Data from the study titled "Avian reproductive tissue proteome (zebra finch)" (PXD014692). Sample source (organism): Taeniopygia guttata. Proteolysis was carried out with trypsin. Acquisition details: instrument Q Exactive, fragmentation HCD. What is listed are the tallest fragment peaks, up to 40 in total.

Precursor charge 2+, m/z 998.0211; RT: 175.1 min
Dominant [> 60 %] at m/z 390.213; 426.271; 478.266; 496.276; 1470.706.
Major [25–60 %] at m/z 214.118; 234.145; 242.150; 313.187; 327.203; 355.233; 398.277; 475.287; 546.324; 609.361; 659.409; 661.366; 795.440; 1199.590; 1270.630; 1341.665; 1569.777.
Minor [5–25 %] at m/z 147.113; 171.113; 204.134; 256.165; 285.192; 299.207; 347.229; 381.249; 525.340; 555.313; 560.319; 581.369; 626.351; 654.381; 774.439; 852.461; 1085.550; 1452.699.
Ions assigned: {"147.113": "y1", "234.145": "y2", "347.229": "y3", "475.287": "y5", "546.324": "y6", "659.409": "y7", "774.439": "y8", "1085.550": "y11", "1199.590": "y12", "1270.630": "y13", "1341.665": "y14", "1470.706": "y15", "1569.777": "y16", "171.113": "b2", "242.150": "b3", "313.187": "b4", "426.271": "b5", "525.340": "b6", "654.381": "b7", "1452.699": "y15-H2O", "285.192": "a4", "398.277": "a5", "214.118": "internal-AAA", "256.165": "internal-AAL", "327.203": "internal-AAAL", "355.233": "internal-AALV"}
Putative peptide: VAAALVEAANN[Ammonia-loss]VDDLAGALSK 0.65 / VAAALVEAAN[Ammonia-loss]NVDDLAGALSK 0.05 / something else 0.30
Too few site-determining ions to place the modification firmly.